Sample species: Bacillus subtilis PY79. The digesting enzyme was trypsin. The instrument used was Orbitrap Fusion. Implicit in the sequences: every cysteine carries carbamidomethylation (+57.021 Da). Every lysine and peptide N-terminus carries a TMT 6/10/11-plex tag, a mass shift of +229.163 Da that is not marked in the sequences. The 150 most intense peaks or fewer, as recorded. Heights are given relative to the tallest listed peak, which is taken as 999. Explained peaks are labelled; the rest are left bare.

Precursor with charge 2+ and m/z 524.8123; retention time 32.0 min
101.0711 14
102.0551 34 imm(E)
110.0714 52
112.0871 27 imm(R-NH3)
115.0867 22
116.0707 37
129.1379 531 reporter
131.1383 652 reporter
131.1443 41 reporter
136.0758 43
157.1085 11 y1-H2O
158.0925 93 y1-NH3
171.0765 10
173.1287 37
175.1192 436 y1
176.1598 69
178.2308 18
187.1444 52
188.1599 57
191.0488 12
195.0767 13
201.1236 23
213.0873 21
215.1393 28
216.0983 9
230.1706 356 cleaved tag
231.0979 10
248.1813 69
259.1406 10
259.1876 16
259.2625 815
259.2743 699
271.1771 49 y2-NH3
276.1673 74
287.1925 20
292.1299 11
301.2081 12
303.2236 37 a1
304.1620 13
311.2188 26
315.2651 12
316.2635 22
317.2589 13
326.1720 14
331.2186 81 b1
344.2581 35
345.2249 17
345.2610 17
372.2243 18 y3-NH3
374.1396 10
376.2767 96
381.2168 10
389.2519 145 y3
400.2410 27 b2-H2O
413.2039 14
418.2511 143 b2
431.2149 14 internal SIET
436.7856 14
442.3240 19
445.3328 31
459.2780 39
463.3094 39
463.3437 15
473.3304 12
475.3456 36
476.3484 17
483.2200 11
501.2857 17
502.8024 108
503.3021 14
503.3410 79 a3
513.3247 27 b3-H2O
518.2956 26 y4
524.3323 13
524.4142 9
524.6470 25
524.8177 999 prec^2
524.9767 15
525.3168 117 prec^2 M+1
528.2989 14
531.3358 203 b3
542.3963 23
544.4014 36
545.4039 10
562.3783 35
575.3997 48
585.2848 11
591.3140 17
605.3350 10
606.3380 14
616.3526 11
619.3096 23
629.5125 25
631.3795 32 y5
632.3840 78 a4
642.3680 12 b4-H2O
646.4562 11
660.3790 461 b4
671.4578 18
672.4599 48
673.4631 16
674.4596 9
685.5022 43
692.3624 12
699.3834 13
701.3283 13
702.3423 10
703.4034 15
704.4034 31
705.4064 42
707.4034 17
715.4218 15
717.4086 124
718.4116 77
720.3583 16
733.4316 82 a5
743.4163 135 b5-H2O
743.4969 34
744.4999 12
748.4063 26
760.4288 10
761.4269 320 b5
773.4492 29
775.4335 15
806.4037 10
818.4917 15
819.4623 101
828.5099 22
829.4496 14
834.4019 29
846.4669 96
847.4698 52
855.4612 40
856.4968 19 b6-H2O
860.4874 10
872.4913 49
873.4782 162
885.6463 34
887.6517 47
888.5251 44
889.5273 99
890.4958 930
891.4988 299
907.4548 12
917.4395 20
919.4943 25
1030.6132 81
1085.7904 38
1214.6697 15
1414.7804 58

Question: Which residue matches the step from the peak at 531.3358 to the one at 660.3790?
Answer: Here the gap is 129.0432, a match for glutamate (E) with its residue mass of 129.0426.

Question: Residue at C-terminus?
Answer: Arginine, symbol R.

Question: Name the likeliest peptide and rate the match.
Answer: TSIETIR - 99%

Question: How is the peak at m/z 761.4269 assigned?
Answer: For m/z 761.4269, the assignment is b5: the first 5 residues (TSIET), charge 1+.

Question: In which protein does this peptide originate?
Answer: Aldo-keto reductase YhdN (yhdN, P80874), residues 35 to 41.